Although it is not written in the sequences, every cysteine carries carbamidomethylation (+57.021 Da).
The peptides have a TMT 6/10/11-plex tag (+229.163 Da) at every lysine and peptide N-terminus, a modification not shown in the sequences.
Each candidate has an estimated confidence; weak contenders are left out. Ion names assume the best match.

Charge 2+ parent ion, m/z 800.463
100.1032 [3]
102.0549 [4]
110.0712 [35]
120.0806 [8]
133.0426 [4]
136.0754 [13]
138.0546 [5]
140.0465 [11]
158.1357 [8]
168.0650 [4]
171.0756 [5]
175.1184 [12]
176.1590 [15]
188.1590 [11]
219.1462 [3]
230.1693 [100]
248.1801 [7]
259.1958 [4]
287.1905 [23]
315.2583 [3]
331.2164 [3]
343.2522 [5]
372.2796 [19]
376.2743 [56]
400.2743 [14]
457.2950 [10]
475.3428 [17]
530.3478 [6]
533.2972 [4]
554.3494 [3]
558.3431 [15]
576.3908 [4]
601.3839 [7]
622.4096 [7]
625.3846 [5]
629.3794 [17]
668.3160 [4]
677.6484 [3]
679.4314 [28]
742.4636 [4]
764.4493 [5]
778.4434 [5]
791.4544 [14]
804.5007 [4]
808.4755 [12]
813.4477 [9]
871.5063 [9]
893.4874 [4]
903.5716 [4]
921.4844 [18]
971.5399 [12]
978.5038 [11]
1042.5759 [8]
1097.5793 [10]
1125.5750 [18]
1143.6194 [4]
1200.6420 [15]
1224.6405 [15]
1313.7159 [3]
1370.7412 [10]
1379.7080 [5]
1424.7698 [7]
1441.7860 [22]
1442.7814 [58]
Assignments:
mz,ion
376.2743,y1
475.3428,y2
622.4096,y3
679.4314,y4
808.4755,y5
971.5399,y6
1042.5759,y7
1143.6194,y8
1200.6420,y9
1313.7159,y10
287.1905,b1
400.2743,b2
457.2950,b3
558.3431,b4
629.3794,b5
921.4844,b7
978.5038,b8
1125.5750,b9
1224.6405,b10
259.1958,a1
372.2796,a2
530.3478,a4
601.3839,a5
893.4874,a7
1097.5793,a9
791.4544,prec-H2O 2+
102.0549,E immonium
120.0806,F immonium
136.0754,Y immonium
230.1693,intact tag
Candidate: GIGTAYEGFVK
Match confidence: almost certain
Mods: only the fixed ones | Calculated mass: 1598.9074 Da | Intensity explained: 62% | Bonds covered: 10 of 10 | Species: Nematostella vectensis

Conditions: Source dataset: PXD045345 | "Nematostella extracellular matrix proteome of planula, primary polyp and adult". The sample under study is from Nematostella vectensis. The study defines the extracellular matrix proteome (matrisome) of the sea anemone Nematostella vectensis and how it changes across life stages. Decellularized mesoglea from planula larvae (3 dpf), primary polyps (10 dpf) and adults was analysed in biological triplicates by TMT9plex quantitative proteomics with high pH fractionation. Experimental condition: material: decellularized mesoglea (extracellular matrix). Enzyme: trypsin. The instrument used was Q Exactive.